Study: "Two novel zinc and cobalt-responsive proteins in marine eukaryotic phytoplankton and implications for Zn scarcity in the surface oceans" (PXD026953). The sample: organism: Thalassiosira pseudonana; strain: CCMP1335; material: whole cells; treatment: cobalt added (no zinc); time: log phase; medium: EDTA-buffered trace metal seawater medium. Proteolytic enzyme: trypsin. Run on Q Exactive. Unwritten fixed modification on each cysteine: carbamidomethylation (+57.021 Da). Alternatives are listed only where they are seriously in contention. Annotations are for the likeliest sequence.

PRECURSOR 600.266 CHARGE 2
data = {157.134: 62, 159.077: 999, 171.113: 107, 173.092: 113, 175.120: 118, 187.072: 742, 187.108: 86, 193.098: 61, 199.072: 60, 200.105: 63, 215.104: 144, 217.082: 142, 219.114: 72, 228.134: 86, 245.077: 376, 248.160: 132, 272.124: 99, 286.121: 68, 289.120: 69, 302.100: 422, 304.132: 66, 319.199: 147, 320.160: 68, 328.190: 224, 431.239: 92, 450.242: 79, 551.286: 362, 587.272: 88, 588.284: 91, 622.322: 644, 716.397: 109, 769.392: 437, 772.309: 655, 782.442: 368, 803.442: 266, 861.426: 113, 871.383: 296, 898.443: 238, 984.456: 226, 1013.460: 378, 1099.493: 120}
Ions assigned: y2 (248.160) | y3 (319.199) | y4 (450.242) | y5 (551.286) | y6 (622.322) | y7 (769.392) | y8 (898.443) | y9 (1013.460) | b2 (187.072) | b3 (302.100) | a2 (159.077) | int(AT) (173.092) | int(DE-28) (217.082) | int(FA) (219.114) | int(DE) (245.077) | int(ATM-18) (286.121) | int(ATM) (304.132) | int(FAT) (320.160)
Potential peptides:
  DADEFATMATK (confident)
Mods: none | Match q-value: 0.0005 | Protein: Fucoxanthin chlorophyll a/c protein, LI818 clade (lhcx5, B8BSG2) | Residues: 180-190